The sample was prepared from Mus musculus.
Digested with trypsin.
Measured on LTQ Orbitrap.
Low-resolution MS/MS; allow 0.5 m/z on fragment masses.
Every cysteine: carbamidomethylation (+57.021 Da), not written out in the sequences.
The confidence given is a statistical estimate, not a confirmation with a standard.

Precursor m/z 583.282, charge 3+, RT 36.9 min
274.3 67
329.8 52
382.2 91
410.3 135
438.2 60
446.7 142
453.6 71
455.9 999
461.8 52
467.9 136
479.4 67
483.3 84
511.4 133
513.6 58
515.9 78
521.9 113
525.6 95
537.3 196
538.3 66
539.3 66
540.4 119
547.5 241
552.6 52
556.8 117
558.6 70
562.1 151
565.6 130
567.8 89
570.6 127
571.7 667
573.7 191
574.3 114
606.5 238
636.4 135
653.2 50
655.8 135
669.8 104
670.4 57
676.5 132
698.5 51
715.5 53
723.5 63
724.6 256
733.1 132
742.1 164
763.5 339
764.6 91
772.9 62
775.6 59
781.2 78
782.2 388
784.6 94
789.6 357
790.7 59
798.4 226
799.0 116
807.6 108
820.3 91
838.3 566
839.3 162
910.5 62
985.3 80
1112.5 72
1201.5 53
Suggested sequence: GQDHVVSDFSEHGSLK(+6.02)
ID confidence: secure, 99%
Modifications: a heavy SILAC label on K16 | Elemental formula: C68[13C]6H112N22O27 | Monoisotopic mass: 1746.8269 Da | Explained intensity: 63% | Protein match: Delta-1-pyrroline-5-carboxylate synthase (Aldh18a1, Q9Z110) | Species: Mus musculus | Order taken from the database: G1-Q2
Peak annotations: [(274.3, "y5^2"), (382.2, "y7^2"), (410.3, "y4"), (438.2, "b4"), (455.9, "y8^2"), (513.6, "y9^2"), (521.9, "y14^3"), (537.3, "b5"), (538.3, "b5 13C"), (547.5, "y5"), (556.8, "y10^2"), (606.5, "y11^2"), (636.4, "b6"), (655.8, "y12^2"), (669.8, "b12^2"), (676.5, "y6"), (698.5, "b13^2"), (715.5, "y13-H2O^2"), (723.5, "b7"), (724.6, "y13^2"), (733.1, "b14-H2O^2"), (742.1, "b14^2"), (763.5, "y7"), (764.6, "y7 13C"), (782.2, "y14^2"), (789.6, "b15-H2O^2"), (798.4, "b15^2"), (838.3, "b8"), (839.3, "b8 13C"), (910.5, "y8"), (985.3, "b9"), (1112.5, "y10"), (1201.5, "b11")]